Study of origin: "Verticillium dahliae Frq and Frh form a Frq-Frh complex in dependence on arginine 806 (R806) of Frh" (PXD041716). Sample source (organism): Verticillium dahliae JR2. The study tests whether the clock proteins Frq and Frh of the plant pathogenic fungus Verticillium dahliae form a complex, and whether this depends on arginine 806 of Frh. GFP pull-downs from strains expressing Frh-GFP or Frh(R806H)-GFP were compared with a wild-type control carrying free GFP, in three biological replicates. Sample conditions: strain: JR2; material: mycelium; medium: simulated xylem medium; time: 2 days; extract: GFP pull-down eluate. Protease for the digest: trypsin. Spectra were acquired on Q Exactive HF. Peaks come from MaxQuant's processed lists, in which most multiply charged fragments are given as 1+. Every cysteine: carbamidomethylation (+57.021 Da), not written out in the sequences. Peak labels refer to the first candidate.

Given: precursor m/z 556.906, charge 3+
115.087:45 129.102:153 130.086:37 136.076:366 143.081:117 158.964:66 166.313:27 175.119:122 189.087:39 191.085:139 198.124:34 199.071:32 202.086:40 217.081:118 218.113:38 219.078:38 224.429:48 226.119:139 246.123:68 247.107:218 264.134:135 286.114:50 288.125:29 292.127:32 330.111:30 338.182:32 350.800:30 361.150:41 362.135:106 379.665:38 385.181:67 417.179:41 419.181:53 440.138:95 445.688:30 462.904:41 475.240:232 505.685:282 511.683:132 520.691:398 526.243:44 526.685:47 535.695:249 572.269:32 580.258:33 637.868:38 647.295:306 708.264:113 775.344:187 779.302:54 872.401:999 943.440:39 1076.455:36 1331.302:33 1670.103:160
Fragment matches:
imm Y: 136.076
y1: 175.119
internal SE-CO: 189.087
internal SM-CO: 191.085
internal PQ-CO: 198.124
internal SE-H2O: 199.071
internal SE: 217.081
internal SM: 219.078
internal PQ: 226.119
a2: 264.134
b2: 292.127
y2: 338.182
b3-H2O: 361.150
b3-NH3: 362.135
y6-NH3++: 379.665
y3: 475.240
y10++: 580.258
y5: 647.295
b6-H2O: 708.264
y6: 775.344
b7-H2O: 779.302
y7: 872.401
y8: 943.440
Likeliest peptide: QYSMSEAPQGDHYR (firm, 99%)
Modified residues: none
Chemical formula: C70H101N21O25S
Monoisotopic mass: 1667.6998 Da
Cleavages seen: 9 of 13
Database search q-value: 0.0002
Observed mass: 1667.696 Da